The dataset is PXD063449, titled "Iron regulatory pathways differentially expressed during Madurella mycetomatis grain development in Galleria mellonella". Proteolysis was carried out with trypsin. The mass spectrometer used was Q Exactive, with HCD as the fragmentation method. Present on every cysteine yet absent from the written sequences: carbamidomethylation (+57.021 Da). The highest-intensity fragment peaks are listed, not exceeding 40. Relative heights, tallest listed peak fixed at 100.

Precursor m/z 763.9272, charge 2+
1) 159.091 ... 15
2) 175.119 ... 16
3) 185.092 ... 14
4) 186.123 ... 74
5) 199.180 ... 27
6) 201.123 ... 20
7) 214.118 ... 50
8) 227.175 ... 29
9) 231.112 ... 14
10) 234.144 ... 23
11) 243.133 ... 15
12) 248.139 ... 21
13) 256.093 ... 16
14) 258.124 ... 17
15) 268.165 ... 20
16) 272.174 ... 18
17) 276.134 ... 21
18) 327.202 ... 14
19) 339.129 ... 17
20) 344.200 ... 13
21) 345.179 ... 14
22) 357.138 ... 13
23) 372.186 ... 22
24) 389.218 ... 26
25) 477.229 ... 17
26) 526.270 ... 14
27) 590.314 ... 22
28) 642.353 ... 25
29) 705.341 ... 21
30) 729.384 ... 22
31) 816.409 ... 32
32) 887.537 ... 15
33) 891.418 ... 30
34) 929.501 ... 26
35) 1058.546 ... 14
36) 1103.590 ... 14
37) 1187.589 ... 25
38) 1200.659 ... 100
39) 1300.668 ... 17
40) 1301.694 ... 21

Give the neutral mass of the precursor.
By the relation M = (m/z − 1.00728) × 2, M is 1525.840 Da.

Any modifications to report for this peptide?
The answer is no.

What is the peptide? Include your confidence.
ILLEELSSPSSVPR [99%]

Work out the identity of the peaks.
175.12 [y1+], 199.18 [a2+], 227.18 [b2+], 272.17 [y2+], 642.35 [y6+], 729.38 [y7+], 816.41 [y8+], 929.50 [y9+], 1058.55 [y10+], 1187.59 [y11+], 1300.67 [y12+]
Probable second peptide in the scan: DGTTM(+15.99)LWDLNESK/2 at m/z 763.35, with 234.14 [y2+], 477.23 [y4+], 590.31 [y5+], 705.34 [y6+], 891.42 [y7+]